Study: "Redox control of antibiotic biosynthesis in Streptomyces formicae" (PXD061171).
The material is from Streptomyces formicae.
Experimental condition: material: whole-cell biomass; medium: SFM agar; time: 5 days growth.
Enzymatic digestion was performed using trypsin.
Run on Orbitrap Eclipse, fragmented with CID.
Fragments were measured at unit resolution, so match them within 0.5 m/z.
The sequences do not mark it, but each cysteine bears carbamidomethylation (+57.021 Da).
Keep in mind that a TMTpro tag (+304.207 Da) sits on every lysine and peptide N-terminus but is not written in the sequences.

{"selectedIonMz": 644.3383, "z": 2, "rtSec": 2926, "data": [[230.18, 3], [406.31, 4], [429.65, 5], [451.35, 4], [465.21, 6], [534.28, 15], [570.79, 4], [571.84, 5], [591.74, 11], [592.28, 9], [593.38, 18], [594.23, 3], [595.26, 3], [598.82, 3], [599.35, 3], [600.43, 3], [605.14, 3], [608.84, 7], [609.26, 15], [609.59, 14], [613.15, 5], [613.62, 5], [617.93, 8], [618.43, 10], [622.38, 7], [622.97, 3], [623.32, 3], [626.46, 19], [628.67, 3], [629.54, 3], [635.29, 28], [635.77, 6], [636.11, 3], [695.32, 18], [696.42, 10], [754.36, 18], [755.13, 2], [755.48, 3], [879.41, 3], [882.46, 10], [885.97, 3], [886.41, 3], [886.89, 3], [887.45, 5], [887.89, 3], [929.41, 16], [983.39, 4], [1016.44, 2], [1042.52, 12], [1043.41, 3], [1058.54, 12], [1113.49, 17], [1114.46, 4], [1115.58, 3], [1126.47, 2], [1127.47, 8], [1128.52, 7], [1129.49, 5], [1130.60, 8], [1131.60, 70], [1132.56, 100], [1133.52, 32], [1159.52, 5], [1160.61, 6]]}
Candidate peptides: {"TCEYAIAR": "very strong, 98%"}
Monoisotopic mass: 1286.6614 Da; Share of listed intensity explained: 23%; Protein: Methyltransferase (KY5_6657, A0A291QJQ8); Location: 252-259; Taxon: Streptomyces formicae; Measured neutral mass: 1286.662 Da; Peptide ends: one end was not made by the enzyme; Order not fixed by the main ion series: C2-E3, Y4-A5
Peak identities: precursor-H2O²⁺ (635.29), b3 (695.32), y5 (593.38), b7 (1113.49), b5 (929.41), b6 (1042.52), b3 13C (696.42), y7 (882.46), b7 13C (1114.46), b1 (406.31), y5 13C (594.23), b6 13C (1043.41)